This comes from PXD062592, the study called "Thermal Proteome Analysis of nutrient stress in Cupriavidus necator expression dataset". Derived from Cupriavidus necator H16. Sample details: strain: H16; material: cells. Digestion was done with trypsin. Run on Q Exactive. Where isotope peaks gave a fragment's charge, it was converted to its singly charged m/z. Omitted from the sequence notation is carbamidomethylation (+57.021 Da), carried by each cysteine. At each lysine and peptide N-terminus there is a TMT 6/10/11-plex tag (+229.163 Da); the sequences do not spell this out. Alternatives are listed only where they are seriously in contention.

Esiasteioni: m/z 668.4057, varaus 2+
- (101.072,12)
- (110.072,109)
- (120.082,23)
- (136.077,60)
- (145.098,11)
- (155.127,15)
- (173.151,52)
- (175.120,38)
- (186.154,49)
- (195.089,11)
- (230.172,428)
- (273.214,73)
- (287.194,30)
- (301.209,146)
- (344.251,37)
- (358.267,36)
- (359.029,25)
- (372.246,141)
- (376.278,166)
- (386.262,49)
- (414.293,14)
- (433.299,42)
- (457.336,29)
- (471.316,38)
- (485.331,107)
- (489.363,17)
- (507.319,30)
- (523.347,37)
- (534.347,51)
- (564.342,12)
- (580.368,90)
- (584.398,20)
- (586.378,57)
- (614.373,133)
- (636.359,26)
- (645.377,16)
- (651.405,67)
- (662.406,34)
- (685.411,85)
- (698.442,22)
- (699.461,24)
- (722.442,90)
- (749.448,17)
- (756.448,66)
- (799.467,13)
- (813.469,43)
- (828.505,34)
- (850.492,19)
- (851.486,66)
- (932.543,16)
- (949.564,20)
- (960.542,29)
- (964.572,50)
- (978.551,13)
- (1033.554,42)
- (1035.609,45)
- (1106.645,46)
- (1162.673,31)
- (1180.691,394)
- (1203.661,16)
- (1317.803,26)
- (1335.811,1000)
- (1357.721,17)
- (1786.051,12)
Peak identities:
ion	m/z
y1 +K	376.278
y2 +F	523.347
y3 +G	580.368
y4 +A	651.405
y5 +A	722.442
y6 +E	851.486
y7 +L	964.572
y8 +A	1035.609
b1 +A	301.209
b2 +A	372.246
b3 +L	485.331
b4 +E	614.373
b5 +A	685.411
b6 +A	756.448
b7 +G	813.469
b8 +F	960.542
y1-H2O	358.267
a1	273.214
a2	344.251
a3	457.336
a4	586.378
a8	932.543
precursor	1335.811
F immonium	120.082
intact tag	230.172
Plausible peptides: {"AALEAAGFK": "high, 99%"}
Modified residues: only the fixed ones
Chemical formula: C56[13C]8H104N12[15N]2O16
Calculated mass: 1334.7964 Da
Mass error: +0.3 ppm
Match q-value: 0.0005
From protein: Probable transcriptional regulatory protein H16_A0916 (H16_A0916, Q0KD59)
Protein positions: 185-193
Organism: Cupriavidus necator
Observed mass: 1334.797 Da
Order not fixed by the main ion series: none